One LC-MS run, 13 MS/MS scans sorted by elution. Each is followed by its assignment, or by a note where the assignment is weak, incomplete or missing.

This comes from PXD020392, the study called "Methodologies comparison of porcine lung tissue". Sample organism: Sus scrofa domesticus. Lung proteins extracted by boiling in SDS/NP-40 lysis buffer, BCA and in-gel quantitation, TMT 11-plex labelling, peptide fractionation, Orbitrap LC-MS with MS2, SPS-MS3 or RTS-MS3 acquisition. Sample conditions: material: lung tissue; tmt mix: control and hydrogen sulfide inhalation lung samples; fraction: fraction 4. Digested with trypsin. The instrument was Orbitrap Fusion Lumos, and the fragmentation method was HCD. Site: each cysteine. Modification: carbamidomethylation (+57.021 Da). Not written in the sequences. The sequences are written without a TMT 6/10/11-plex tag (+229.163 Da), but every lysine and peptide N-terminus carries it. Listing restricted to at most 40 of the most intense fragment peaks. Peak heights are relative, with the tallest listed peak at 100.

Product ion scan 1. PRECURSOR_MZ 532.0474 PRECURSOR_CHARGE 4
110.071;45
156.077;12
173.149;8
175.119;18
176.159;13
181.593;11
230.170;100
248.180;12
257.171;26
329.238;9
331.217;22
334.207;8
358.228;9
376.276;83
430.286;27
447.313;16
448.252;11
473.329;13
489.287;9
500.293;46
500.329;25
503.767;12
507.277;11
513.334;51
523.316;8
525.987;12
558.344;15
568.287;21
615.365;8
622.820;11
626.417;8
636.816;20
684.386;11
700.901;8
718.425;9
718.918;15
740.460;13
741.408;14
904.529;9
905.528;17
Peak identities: nothing assigned
Sequence: none found

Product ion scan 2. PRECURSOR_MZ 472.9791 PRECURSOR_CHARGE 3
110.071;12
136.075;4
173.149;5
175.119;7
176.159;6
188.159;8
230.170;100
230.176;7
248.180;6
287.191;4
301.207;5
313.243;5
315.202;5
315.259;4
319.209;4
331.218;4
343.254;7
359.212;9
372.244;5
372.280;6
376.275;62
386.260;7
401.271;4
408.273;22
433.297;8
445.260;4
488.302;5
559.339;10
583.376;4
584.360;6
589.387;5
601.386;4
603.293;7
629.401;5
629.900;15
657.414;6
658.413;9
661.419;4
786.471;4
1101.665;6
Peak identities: nothing assigned
Sequence: none found

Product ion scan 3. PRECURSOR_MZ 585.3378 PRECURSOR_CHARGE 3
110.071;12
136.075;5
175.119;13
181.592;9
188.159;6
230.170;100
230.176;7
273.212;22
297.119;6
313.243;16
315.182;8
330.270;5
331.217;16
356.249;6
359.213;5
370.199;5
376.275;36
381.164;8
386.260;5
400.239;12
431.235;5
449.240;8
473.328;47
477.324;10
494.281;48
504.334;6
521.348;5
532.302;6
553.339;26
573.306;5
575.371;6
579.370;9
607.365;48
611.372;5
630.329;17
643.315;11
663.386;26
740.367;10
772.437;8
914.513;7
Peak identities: nothing assigned
Sequence: unidentified

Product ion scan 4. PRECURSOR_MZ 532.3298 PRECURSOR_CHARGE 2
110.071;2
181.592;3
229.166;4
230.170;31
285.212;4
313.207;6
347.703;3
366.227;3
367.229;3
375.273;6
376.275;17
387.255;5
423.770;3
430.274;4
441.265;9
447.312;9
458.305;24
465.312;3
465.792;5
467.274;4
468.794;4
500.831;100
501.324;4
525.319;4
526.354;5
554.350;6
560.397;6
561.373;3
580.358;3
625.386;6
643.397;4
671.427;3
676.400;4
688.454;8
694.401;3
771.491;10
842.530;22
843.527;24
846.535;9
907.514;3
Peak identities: nothing assigned
Sequence: unknown

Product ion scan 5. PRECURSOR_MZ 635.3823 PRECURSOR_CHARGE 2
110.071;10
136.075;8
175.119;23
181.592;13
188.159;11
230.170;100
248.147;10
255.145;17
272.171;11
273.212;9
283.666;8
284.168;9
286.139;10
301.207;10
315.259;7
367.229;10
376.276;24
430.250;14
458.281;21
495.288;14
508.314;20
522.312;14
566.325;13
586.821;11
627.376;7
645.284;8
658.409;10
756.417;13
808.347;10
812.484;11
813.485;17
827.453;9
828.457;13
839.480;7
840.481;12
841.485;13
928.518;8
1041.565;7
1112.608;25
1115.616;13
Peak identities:
mz,ion
376.276,y(1) +K
658.409,y(4) +PGQ
812.484,y(6) +GP
458.281,b(2) +ID
315.259,a(1)
230.170,whole tag
Sequence: IDGPPGQK
Match probability: 0.50
Competing matches: something unlisted 0.50

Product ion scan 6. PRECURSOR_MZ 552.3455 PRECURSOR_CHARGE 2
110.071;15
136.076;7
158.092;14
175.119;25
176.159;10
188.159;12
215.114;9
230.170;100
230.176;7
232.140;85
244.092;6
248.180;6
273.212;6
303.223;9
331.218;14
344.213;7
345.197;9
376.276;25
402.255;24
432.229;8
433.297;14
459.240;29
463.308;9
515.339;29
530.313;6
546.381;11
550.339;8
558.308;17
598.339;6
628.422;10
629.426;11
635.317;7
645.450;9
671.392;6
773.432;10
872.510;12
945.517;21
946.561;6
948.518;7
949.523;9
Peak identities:
mz,ion
376.276,y(1) +K
546.381,y(3) +AV
645.450,y(4) +V
344.213,b(2) +GG
459.240,b(3) +D
558.308,b(4) +V
628.422,y(4)-NH3
530.313,a(4)
230.170,whole tag
Sequence: GGDVAVK
Match probability: 0.40
Competing matches: something unlisted 0.60

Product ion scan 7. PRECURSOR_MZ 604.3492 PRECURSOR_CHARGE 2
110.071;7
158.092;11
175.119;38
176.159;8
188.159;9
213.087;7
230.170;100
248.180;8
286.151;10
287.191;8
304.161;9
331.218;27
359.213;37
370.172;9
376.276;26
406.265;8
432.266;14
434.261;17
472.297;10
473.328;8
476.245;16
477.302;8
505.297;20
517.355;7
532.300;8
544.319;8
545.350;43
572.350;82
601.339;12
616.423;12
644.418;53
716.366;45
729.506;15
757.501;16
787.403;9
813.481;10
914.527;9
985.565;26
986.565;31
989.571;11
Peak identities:
mz,ion
175.119,y(1) +R
304.161,y(2) +E
331.218,b(1) +T
432.266,b(2) +T
545.350,b(3) +L
644.418,b(4) +V
757.501,b(5) +I
158.092,y(1)-NH3
286.151,y(2)-H2O
813.481,y(7)-CH4SO
517.355,a(3)
616.423,a(4)
729.506,a(5)
572.350,precursor-CH4SO(2+)
230.170,whole tag
Sequence: TTLVIM(ox)ER
Match probability: 0.95

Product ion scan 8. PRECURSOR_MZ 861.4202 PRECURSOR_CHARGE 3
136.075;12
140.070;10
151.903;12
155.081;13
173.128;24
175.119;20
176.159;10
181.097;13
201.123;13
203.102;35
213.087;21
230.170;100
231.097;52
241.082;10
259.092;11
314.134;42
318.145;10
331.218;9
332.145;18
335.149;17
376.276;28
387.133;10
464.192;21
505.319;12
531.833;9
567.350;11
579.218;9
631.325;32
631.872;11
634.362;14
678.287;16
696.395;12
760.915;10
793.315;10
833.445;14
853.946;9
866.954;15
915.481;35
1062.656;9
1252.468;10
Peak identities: nothing assigned
Sequence: none found

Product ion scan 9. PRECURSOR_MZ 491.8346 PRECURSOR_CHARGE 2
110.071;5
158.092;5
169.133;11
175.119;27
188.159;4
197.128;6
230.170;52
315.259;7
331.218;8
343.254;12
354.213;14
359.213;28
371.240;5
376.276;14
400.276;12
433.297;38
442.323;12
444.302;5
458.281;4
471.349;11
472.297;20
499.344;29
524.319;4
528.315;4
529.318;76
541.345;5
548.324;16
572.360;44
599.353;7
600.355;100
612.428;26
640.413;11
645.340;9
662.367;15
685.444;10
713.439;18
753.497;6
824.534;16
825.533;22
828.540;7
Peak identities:
mz,ion
175.119,y(1) +R
371.240,y(3) +PV
640.413,y(6) +GVL
343.254,b(1) +L
400.276,b(2) +G
499.344,b(3) +V
612.428,b(4) +L
158.092,y(1)-NH3
354.213,y(3)-NH3
315.259,a(1)
471.349,a(3)
230.170,whole tag
Sequence: LGVLPVR
Match probability: 0.55
Competing matches: something unlisted 0.45
Likely co-fragmented peptide: EIGAIVNDGK, charge 3, m/z 491.96; its peaks: y(1) 376.276, y(2) 433.297, b(2) 472.297, b(3) 529.318, y(3) 548.324, b(4) 600.355, y(4) 662.367, b(5) 713.439

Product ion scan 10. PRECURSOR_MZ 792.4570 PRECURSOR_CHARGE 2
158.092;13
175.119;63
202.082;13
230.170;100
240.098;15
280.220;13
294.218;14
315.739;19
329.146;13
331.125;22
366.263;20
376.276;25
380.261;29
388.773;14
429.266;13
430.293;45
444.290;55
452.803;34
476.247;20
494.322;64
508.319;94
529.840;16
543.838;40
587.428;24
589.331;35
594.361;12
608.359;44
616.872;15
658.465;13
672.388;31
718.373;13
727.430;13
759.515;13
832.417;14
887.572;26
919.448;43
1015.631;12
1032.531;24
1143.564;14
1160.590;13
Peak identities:
mz,ion
175.119,y(1) +R
429.266,b(2) +AQ
727.430,b(6)
158.092,y(1)-NH3
230.170,whole tag
Sequence: AQALGGLQEAQLR
Match probability: 0.60
Competing matches: VRGQGGQGQGRVR 0.10; something unlisted 0.30
Likely co-fragmented peptide: KATQQAEQLSNELATER, charge 3, m/z 792.44; its peaks: y(4) 476.247, y(5) 589.331, b(2) 658.465, y(6) 718.373, b(3) 759.515, y(7) 832.417, b(4) 887.572, y(8) 919.448, b(5) 1015.631, y(9) 1032.531, y(10) 1160.590

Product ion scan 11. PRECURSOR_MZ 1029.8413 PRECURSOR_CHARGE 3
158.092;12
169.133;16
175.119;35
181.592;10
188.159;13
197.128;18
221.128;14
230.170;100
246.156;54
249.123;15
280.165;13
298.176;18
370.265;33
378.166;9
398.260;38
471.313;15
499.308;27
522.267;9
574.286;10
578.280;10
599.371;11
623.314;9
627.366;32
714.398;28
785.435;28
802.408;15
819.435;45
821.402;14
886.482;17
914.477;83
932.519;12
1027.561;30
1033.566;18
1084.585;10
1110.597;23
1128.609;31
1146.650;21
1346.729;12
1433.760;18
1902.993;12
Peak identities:
mz,ion
175.119,y(1) +R
578.280,b(3) +TCS
821.402,b(6) +VSG
158.092,y(1)-NH3
230.170,whole tag
Sequence: TCSVSGPLSPAYTGQVPYNYNQLEGR
Match probability: 0.60
Competing matches: something unlisted 0.40

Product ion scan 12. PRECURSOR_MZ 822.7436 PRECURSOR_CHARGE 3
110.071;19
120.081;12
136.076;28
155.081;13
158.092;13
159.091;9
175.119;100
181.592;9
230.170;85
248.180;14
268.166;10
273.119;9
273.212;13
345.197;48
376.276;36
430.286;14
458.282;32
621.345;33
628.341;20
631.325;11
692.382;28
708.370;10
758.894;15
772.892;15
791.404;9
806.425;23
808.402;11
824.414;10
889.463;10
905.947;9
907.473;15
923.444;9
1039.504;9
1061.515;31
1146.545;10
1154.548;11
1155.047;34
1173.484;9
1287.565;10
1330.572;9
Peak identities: nothing assigned
Sequence: no reliable match

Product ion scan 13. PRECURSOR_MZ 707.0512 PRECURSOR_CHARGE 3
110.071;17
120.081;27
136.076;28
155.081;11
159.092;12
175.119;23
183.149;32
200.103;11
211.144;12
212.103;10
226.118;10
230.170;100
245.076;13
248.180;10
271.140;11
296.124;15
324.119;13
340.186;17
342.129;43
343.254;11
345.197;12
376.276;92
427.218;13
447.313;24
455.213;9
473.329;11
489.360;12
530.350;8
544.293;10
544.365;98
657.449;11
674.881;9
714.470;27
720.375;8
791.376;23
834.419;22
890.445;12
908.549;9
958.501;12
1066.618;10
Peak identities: nothing assigned
Sequence: unidentified